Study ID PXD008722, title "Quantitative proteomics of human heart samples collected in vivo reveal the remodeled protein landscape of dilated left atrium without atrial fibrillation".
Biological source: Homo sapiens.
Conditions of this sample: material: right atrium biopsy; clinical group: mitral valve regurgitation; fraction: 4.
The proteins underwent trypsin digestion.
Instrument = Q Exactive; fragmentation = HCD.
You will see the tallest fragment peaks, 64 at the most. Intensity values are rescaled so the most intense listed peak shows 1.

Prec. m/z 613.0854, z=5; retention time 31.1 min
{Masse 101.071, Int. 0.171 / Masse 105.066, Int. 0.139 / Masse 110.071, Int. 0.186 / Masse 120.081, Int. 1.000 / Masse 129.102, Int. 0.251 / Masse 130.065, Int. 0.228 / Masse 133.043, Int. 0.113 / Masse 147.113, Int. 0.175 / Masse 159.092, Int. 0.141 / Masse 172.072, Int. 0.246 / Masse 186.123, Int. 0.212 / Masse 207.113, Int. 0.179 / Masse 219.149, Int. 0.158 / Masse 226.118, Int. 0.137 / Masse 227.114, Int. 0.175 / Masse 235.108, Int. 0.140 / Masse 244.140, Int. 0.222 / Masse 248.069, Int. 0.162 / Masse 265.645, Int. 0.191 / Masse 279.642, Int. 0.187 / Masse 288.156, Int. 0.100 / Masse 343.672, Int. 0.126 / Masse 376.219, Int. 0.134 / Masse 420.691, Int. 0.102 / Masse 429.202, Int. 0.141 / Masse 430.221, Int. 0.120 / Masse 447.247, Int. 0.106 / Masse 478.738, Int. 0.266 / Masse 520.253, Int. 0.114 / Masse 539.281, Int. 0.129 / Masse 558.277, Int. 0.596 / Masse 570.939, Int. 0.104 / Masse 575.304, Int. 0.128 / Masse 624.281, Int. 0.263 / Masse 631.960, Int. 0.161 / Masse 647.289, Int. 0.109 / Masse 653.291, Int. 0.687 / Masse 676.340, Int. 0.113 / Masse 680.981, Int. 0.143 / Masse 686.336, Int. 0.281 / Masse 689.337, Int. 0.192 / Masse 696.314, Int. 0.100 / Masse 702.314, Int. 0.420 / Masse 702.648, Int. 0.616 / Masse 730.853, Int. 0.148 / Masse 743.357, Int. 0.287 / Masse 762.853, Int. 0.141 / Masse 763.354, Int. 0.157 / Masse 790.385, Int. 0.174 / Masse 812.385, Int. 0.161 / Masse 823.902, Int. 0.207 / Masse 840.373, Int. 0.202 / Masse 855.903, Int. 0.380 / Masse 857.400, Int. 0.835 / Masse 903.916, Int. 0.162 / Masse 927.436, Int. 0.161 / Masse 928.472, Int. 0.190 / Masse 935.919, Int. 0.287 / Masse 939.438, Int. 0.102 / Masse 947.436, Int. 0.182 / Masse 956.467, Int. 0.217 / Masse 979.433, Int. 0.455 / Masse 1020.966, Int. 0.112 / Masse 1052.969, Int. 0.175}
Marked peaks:
- y1, 147.113
- y3, 376.219
- y4, 539.281
- y5, 676.340
- y5(3+), 226.118
- y6, 790.385
- y7, 927.436
- y11(2+), 689.337
- y12(2+), 762.853
- y13(2+), 812.385
- y14(2+), 855.903
- y14(3+), 570.939
- y15(2+), 935.919
- y15(3+), 624.281
- y16(2+), 979.433
- y16(3+), 653.291
- y17(2+), 1052.969
- y17(3+), 702.314
- b2, 244.140
- b3, 430.221
- b4, 558.277
- b4(2+), 279.642
- b5, 686.336
- b5(2+), 343.672
- b6, 743.357
- b7, 857.400
- b7(2+), 429.202
- b8, 956.467
- b8(2+), 478.738
- y1-18, 129.102
- y12-64(2+), 730.853
- y14-64(2+), 823.902
- y15-64(2+), 903.916
- y16-64(2+), 947.436
- y17-64(2+), 1020.966
- b2-17, 227.114
- b7-17, 840.373
- b7-17(2+), 420.691
- b8-17, 939.438
- a8, 928.472
- int GN, 172.072
- int FS-28, 207.113
- int FS, 235.108
- int SC[Carbamidomethyl], 248.069
- Q immonium, 101.071
- H immonium, 110.071
- F immonium, 120.081
- C(cam) immonium, 133.043
- W immonium, 159.092
- y17(3+) isotope, 702.648
- y12(2+) isotope, 763.354
Proposed sequence: SRWQQGNVFSC[Carbamidomethyl]SVM[Oxidation]HEALHNHYTQK picked at isotope +1 [strong]
Mods: carbamidomethylation on C11 and oxidation on M14; Elemental formula: C131H194N42O40S2; Theoretical neutral mass: 3059.3879 Da; Share of listed intensity explained: 87%; Bonds covered: 19 of 24; Order not shown by the fragments: S1-R2, H15-L18, T23-Q24